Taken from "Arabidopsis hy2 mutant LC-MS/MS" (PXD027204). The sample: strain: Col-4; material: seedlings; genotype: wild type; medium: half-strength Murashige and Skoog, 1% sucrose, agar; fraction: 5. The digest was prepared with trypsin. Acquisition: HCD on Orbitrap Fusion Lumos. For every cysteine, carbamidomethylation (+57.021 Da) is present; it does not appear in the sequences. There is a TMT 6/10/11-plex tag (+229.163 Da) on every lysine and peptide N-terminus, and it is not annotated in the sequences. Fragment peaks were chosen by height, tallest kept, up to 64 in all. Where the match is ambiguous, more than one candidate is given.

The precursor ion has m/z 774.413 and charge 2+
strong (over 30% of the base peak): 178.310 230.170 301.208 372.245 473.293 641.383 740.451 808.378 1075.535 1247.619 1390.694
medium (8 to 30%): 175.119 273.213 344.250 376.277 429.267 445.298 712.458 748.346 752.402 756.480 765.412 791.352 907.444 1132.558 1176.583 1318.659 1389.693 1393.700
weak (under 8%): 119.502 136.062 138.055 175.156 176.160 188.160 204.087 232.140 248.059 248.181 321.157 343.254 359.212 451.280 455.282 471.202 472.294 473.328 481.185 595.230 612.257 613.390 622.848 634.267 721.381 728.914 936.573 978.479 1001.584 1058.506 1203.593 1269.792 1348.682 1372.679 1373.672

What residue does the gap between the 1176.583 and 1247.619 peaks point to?
It works out to 71.036, which fits alanine (A) (residue mass 71.037).

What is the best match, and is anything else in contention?
AATPAVPVGGCYR (near certain, 99%)

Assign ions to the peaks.
175.119 is y1, 230.170 is whole tag, 273.213 is a1, 301.208 is b1, 321.157 is y2-NH3, 344.250 is a2, 372.245 is b2, 445.298 is a3, 455.282 is b3-H2O, 471.202 is int(PVGGC), 473.293 is b3, 481.185 is y3-NH3, 595.230 is y5-NH3, 612.257 is y5, 613.390 is a5, 634.267 is int(PVGGCY), 641.383 is b5, 712.458 is a6, 740.451 is b6, 765.412 is parent-H2O^2, 791.352 is y7-NH3, 808.378 is y7, 907.444 is y8, 936.573 is b8, 978.479 is y9, 1058.506 is y10-NH3, 1075.535 is y10, 1176.583 is y11, 1247.619 is y12